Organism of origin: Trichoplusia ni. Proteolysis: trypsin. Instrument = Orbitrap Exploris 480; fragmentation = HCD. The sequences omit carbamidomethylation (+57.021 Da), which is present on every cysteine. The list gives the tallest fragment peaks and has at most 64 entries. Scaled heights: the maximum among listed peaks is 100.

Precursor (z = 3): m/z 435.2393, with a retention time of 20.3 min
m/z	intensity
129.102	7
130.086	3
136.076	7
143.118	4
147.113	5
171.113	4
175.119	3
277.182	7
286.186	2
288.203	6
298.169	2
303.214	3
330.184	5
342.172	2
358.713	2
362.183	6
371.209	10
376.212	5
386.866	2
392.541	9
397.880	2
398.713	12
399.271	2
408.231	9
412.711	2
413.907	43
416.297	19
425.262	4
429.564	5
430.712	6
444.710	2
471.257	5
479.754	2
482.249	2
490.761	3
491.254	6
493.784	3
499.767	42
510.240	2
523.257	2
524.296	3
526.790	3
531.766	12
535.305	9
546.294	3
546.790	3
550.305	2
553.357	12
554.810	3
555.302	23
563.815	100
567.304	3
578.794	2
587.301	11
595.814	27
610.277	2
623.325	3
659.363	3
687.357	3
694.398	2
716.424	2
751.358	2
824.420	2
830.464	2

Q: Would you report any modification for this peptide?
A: Yes, record oxidation on M3.

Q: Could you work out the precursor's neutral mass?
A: The calculation (m/z − 1.00728) × 3 returns 1302.696 Da.

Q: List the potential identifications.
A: LGM(+15.99)RNYHLRK
Posterior probability: 99%

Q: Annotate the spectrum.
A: y1-H2O (129.102); y1-NH3 (130.086); immonium Y (136.076); a2 (143.118); y1 (147.113); b2 (171.113); y4++ (277.182); y2-NH3 (286.186); y2 (303.214); y5++ (358.713); y3-NH3 (399.271); parent-CH4SO+++ (413.907); y3 (416.297); parent-NH3+++ (429.564); b7++ (444.710); y7++ (493.784); b5-CH4SO (524.296); y8-CH4SO++ (535.305); y4 (553.357); y9-CH4SO++ (563.815); y8++ (567.304); y9-NH3++ (587.301); y9++ (595.814); b6-CH4SO (687.357); y5 (716.424); b6 (751.358); b7-CH4SO (824.420); y6 (830.464)

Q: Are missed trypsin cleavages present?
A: It contains 2, located after R4 and R9.

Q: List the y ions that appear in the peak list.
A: y1, y2, y3, y4, y5, y6, y7, y8 and y9.

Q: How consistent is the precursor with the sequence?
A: The mass error is -1.4 ppm, as the calculated m/z is 435.2399.